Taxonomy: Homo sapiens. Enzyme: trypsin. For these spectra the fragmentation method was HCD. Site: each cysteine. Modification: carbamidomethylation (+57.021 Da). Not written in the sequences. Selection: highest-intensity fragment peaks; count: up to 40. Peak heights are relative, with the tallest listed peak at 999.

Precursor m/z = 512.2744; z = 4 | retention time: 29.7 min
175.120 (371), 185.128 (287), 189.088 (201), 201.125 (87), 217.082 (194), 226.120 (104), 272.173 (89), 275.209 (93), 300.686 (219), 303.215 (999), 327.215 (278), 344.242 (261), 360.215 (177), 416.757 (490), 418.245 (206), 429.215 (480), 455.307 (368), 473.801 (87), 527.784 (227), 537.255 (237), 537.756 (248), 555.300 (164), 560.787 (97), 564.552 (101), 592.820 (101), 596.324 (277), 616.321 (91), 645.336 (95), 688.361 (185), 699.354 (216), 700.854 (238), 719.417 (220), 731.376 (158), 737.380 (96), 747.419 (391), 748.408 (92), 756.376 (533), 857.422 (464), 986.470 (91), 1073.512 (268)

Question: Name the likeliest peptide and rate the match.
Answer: RGLKYELISETGGSHDKR
Confidence: 0.99
Also possible: -

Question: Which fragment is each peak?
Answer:
175.120 → y1 +R
303.215 → y2 +K
418.245 → y3 +D
555.300 → y4 +H
699.354 → y6 +GS
756.376 → y7 +G
857.422 → y8 +T
429.215 → y8++
986.470 → y9 +E
1073.512 → y10 +S
537.255 → y10++
327.215 → b3 +RGL
455.307 → b4 +K
747.419 → b6 +YE
300.686 → b5-H2O++
737.380 → b14-H2O++
719.417 → a6
189.088 → internal SE-CO
201.125 → internal IS
217.082 → internal SE
537.756 → y10++ isotope

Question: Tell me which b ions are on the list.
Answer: b3, b4 and b6.

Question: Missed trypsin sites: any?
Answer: 3 missed: after R1, K4 and K17.